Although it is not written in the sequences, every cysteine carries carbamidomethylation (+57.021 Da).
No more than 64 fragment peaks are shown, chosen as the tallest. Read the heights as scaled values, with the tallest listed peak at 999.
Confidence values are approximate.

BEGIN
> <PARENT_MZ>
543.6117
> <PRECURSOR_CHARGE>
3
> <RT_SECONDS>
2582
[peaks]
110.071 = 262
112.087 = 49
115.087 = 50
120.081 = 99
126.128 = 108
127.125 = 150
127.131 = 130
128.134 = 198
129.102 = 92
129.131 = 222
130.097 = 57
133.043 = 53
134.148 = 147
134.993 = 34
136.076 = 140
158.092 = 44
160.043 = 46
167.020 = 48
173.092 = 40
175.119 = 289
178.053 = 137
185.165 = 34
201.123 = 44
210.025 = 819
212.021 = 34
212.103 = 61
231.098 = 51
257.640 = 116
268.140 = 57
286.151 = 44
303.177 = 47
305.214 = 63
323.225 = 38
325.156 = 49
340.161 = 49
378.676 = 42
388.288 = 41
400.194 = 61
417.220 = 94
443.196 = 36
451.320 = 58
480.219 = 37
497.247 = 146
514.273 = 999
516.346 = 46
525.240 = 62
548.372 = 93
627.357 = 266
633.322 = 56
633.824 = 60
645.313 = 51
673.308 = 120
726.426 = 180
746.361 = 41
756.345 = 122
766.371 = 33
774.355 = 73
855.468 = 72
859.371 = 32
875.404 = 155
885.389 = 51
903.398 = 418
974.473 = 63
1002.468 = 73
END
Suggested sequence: QRAGEMTEVLPNQR, probability 0.99
Modified residues: none
Precursor error: +2.0 ppm
Explained intensity: 53%
Backbone bonds with an ion: 8 of 13
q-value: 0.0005
Protein: SEC14-like protein 2 (Sec14l2, Q99J08)
Neutral mass: 1627.813 Da
Residues the ladder does not order: Q1-M6
Marked peaks: 112.087 (imm R-NH3), 158.092 (y1-NH3), 175.119 (y1), 212.103 (internal-PN), 231.098 (internal-TE), 257.640 (y4²⁺), 268.140 (b2-NH3), 286.151 (y2-NH3), 303.177 (y2), 340.161 (internal-PNQ), 378.676 (b7-H2O²⁺), 400.194 (y3-NH3), 417.220 (y3), 443.196 (b8-H2O²⁺), 497.247 (y4-NH3), 514.273 (y4), 525.240 (b5-NH3), 627.357 (y5), 645.313 (a6), 673.308 (b6), 726.426 (y6), 746.361 (a7), 756.345 (b7-H2O), 774.355 (b7), 855.468 (y7), 875.404 (a8), 885.389 (b8-H2O), 903.398 (b8), 974.473 (a9), 1002.468 (b9)

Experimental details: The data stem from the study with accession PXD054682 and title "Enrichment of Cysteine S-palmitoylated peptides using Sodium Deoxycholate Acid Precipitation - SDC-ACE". Species listed for the study: Acyrthosiphon pisum and Mus musculus. The sample: material: tissue membrane protein fraction (pooled TMT mix of six tissues); tmt channels: kidney, heart, brain, liver, brown adipose tissue, white adipose tissue (2 replicates each), tissue mixture; extract: SDC-ACE enriched de-palmitoylated peptides; method: TMTpro labelling, high pH RP fractionation, Orbitrap Exploris 480, HCD; fraction: high pH fraction 03. Proteins were subjected to digestion with trypsin. Fragmentation by HCD.